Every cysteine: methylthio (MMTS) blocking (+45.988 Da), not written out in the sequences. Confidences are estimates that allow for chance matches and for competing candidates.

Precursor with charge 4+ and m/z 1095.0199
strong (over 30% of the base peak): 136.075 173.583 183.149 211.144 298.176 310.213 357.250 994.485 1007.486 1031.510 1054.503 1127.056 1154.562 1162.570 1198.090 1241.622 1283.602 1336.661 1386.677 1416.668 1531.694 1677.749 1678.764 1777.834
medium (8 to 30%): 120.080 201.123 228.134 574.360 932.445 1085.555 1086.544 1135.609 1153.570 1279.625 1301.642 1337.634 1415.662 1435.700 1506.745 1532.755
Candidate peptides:
1. QALVEFEDVLGACNAVNYAADNQIYIAGHPAFVNYSTSQK, strong, 90%
Chemical formula: C194H290N50O62S2
Error: -0.3 ppm
Matched intensity: 30%
Bond coverage: 10 of 39
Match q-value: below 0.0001
Taxon: Mus musculus
Measured neutral mass: 4376.050 Da
Order taken from the database: Q1-D8, L10-V16, D21-I26, G28-H29, P30-K40
Fragment annotation: 1241.622 y11, 1435.700 y13, 1506.745 y14, 1127.056 y20(2+), 1162.570 y21(2+), 1198.090 y22(2+), 1279.625 y23(2+), 1336.661 y24(2+), 932.445 b8, 1031.510 b9, 1153.570 y21-H2O(2+), 120.080 immonium F, 136.075 immonium Y

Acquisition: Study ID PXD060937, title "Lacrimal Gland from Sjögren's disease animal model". The origin of the sample is Mus musculus. The study compares the lacrimal gland proteome of a mouse model of Sjögren's disease and aqueous-deficient dry eye with wild-type control mice. Lacrimal glands from 38-week-old male NOD-derived NOR/LtJ mice and age- and sex-matched BALB/c controls were analysed by label-free quantitative proteomics. Sample details: material: lacrimal gland; strain: NOR/LtJ (NOD-derived); health: Sjögren's disease model (dry eye); time: 38 weeks of age; extract: urea lysate, S-Trap tryptic digest. The protease here was trypsin. Spectra were recorded on Orbitrap Fusion ETD using HCD fragmentation.